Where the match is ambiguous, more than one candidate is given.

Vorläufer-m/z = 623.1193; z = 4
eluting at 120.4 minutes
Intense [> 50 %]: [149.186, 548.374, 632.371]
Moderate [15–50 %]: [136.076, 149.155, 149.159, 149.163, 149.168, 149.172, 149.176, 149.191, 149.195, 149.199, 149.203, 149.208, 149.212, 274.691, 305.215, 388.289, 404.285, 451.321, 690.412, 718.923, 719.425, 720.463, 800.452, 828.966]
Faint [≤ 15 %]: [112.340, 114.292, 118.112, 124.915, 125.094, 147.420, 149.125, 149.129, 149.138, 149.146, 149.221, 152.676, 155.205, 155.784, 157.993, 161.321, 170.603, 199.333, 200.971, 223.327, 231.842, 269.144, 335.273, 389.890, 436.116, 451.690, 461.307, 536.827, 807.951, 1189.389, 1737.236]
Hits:
* (+304.21)-VGGNLDSK(+304.21)GYGIATPK(+304.21) - 0.99
Elemental formula: C93[13C]21H188N22[15N]6O32
Monoisotopic mass: 2488.4471 Da
Explained intensity: 40%
Cleavages seen: 10 of 15
Order not shown by the fragments: G3-N4, L5-K8, A13-T14
Peak labels: 136.076 Imm-Y, 274.691 y2++, 305.215 cleaved tag, 404.285 b1, 451.321 y1, 461.307 b2, 548.374 y2, 632.371 b4, 690.412 b8++, 718.923 b9++, 719.425 b9++ isotope, 720.463 y4, 800.452 b10++, 828.966 b11++

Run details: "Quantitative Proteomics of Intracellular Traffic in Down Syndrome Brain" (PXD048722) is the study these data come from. Derived from Mus musculus. Sample conditions: strain: Ts65Dn x B6C3F1 offspring; material: cerebral cortex synaptic fraction; extract: Triton-insoluble synaptic fraction. Cleaved with trypsin. The data come from Orbitrap Fusion.